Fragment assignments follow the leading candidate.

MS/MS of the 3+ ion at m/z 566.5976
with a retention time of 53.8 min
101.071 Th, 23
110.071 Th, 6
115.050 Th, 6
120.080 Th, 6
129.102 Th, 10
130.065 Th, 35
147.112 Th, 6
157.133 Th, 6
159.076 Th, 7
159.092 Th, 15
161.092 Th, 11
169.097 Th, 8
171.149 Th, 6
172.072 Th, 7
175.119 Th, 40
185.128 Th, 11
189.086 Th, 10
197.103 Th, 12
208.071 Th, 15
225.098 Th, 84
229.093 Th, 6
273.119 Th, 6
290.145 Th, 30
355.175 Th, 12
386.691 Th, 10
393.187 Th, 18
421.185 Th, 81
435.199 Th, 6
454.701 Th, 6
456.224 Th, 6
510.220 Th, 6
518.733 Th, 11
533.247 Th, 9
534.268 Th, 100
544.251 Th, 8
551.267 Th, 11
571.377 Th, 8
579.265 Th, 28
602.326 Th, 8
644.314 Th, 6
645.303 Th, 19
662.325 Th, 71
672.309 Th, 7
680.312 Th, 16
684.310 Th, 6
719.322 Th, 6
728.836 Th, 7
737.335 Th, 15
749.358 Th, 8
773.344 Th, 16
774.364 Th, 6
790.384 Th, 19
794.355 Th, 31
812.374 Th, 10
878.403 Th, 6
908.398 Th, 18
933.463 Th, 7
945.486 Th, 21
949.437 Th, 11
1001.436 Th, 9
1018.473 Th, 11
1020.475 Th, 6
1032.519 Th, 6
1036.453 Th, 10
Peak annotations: 175.119 -> y1 +R, 290.145 -> y2 +D, 421.185 -> y3 +M, 534.268 -> y4 +L, 662.325 -> y5 +Q, 790.384 -> y6 +Q, 1018.473 -> y9 +GGN, 225.098 -> b2 +SH, 393.187 -> b4 +PA, 579.265 -> b5 +W, 680.312 -> b6 +T, 737.335 -> b7 +G, 794.355 -> b8 +G, 908.398 -> b9 +N, 454.701 -> b9^2, 1036.453 -> b10 +Q, 518.733 -> b10^2, 273.119 -> y2-NH3, 644.314 -> y5-H2O, 645.303 -> y5-NH3, 386.691 -> y6-H2O^2, 1001.436 -> y9-NH3, 728.836 -> y13-NH3^2, 719.322 -> b7-H2O, 510.220 -> b10-NH3^2, 197.103 -> a2, 551.267 -> a5, 115.050 -> int(GG), 159.076 -> int(TG), 169.097 -> int(PA), 172.072 -> int(GN), 229.093 -> int(GGN), 355.175 -> int(PAW), 456.224 -> int(PAWT), 101.071 -> Q immonium, 110.071 -> H immonium, 159.092 -> W immonium
Best hit: SHPAWTGGNQQLMDR
Reliability: very high
Intensity explained: 75% | Neutral mass: 1696.771 Da

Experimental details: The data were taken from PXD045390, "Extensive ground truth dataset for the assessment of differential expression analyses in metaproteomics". Protease for the digest: trypsin. The fragmentation method was HCD, and the measurements were made on Orbitrap Exploris 480.